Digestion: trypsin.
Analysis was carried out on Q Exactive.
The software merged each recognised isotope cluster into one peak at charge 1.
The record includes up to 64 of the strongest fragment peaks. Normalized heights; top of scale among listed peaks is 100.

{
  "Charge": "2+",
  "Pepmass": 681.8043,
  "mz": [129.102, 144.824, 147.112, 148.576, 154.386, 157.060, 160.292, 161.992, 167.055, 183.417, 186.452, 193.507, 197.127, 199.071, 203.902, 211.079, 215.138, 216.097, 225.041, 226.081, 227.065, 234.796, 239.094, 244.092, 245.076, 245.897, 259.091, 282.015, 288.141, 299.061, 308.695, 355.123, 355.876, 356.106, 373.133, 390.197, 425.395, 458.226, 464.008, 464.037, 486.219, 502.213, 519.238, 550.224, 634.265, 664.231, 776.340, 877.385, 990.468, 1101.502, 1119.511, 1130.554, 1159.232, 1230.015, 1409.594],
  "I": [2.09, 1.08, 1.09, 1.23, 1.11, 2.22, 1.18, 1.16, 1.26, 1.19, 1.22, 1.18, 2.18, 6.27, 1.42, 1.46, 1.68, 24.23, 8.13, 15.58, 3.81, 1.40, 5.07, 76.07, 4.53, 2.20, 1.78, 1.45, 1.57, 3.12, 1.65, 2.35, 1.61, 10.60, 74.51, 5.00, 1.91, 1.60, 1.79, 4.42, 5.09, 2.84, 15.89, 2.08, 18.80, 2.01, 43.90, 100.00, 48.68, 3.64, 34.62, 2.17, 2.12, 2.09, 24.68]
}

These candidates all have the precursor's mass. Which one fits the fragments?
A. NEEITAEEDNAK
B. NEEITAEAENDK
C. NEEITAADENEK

C

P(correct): 99%
Annotated peaks:
147.112,y1
390.197,y3
519.238,y4
634.265,y5
776.340,y7
877.385,y8
990.468,y9
1119.511,y10
244.092,b2
373.133,b3
486.219,b4
129.102,y1-H2O
502.213,y4-NH3
1101.502,y10-H2O
226.081,b2-H2O
227.065,b2-NH3
355.123,b3-H2O
356.106,b3-NH3
216.097,a2
197.127,internal-IT-H2O
215.138,internal-IT
245.076,internal-DE
259.091,internal-EE